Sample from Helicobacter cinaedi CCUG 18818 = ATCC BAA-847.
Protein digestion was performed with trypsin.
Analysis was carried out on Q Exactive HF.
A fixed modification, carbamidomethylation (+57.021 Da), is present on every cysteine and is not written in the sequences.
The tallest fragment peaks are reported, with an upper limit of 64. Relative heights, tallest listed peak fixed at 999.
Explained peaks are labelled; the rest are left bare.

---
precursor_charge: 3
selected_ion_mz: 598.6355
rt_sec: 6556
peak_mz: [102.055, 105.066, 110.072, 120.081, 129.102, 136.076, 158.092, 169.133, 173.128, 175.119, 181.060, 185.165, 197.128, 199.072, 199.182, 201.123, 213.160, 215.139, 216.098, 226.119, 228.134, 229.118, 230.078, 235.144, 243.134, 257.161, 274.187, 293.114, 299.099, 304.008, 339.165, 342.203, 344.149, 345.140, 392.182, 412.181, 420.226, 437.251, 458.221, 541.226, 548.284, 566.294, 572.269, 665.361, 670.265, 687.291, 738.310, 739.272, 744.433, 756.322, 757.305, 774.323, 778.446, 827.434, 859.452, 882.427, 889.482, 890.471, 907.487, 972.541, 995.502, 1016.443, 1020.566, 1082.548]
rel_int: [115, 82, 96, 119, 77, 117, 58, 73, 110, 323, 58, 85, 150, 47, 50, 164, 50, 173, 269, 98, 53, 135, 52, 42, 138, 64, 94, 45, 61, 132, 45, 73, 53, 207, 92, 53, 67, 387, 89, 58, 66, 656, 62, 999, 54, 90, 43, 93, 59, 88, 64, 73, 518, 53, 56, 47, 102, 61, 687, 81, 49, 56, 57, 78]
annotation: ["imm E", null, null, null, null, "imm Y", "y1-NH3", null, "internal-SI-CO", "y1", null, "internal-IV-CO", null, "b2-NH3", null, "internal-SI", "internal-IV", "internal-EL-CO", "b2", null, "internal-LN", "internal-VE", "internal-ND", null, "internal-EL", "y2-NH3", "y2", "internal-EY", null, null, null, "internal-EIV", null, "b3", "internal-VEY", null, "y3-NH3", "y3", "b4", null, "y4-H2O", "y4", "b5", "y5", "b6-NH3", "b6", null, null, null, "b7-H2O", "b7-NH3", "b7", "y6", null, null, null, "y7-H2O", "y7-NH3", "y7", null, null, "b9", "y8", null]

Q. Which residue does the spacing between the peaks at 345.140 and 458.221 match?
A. Gap of 113.081 observed, consistent with residue mass 113.084 for leucine or isoleucine (L/I).

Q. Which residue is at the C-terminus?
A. R (arginine).

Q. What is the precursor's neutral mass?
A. 1792.885 Da, the result of (m/z minus 1.00728) times 3.

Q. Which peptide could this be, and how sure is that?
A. {"SQELNDSIEIVEYVR": "secure"}

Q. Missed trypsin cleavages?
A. The peptide contains none.

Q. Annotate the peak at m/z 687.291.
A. Assignment for m/z 687.291: b6, i.e. the first 6 residues (SQELND), charge 1+.

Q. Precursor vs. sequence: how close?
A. Taking 598.6354 as the calculated m/z, the error equals +0.2 ppm.

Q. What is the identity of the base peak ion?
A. For m/z 665.361, the assignment is y5: the last 5 residues (VEYVR), charge 1+.